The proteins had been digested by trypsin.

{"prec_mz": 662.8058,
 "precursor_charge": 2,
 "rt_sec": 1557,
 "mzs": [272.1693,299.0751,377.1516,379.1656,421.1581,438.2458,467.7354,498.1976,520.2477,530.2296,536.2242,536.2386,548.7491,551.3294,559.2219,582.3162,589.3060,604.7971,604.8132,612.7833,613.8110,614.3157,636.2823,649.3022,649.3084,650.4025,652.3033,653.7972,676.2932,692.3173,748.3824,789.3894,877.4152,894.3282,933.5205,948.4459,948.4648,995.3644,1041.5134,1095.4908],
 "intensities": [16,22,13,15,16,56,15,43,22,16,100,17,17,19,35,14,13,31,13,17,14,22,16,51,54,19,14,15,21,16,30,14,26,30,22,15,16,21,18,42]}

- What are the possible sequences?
  TQM[Oxidation]AEVLPS[Phospho]PR
Confidence in the match: high, 99%

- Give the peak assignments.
  * 536.2242 = y4
* 438.2458 = y4-H3PO4
* 649.3084 = y5
* 1095.4908 = y9
* 559.2219 = b5-H2O
* 748.3824 = y6
* 877.4152 = y7
* 614.3157 = precursor-H3PO4(2+) isotope
* 676.2932 = b6
* 551.3294 = y5-H3PO4
* 650.4025 = y6-H3PO4
* 272.1693 = y2
* 421.1581 = y3-H2O
* 653.7972 = precursor-H2O(2+)
* 948.4459 = y8
* 613.8110 = precursor-H3PO4(2+)
* 789.3894 = b7
* 377.1516 = b3

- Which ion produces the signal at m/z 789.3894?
  m/z: 789.3894 | Ion: b7 | Description: the first 7 residues (TQMAEVL), charge 1+

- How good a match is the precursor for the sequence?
  The calculated m/z is 662.8020, so the error is +5.8 ppm.

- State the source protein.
  DNA topoisomerase 2-alpha (TOP2A, P11388), residues 1205 to 1215.